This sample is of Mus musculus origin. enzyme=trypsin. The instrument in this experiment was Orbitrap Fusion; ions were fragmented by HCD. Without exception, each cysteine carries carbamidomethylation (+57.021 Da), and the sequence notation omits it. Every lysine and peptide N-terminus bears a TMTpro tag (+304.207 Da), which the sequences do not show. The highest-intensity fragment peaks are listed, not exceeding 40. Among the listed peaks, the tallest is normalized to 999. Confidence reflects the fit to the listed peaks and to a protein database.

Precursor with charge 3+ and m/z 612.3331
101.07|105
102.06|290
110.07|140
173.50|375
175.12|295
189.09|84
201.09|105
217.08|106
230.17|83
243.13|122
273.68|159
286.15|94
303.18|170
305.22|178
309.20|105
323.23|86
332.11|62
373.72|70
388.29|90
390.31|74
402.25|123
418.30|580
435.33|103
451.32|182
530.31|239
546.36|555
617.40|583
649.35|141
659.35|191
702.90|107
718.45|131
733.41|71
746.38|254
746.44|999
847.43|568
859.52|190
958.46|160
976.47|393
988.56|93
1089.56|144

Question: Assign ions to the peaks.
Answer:
* 101.07 = imm(Q)
* 102.06 = imm(E)
* 175.12 = y1
* 189.09 = internal TS
* 201.09 = internal AE
* 217.08 = internal SE
* 243.13 = internal EL
* 286.15 = y2-NH3
* 303.18 = y2
* 305.22 = intact tag
* 390.31 = a1
* 402.25 = y3
* 418.30 = b1
* 530.31 = y4
* 546.36 = b2
* 617.40 = b3
* 659.35 = y5
* 718.45 = a4
* 746.38 = y6
* 746.44 = b4
* 847.43 = y7
* 859.52 = b5
* 958.46 = y8-H2O
* 976.47 = y8
* 988.56 = b6
* 1089.56 = y9

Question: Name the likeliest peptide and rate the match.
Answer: LQAELETSEQVQR (confidence 0.99)

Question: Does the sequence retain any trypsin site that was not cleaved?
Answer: No.

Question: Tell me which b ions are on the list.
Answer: b1, b2, b3, b4, b5 and b6.

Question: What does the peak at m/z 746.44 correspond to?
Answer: m/z 746.44: b4, the first 4 residues (LQAE), charge 1+.

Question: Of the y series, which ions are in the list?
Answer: y1, y2, y3, y4, y5, y6, y7, y8 and y9.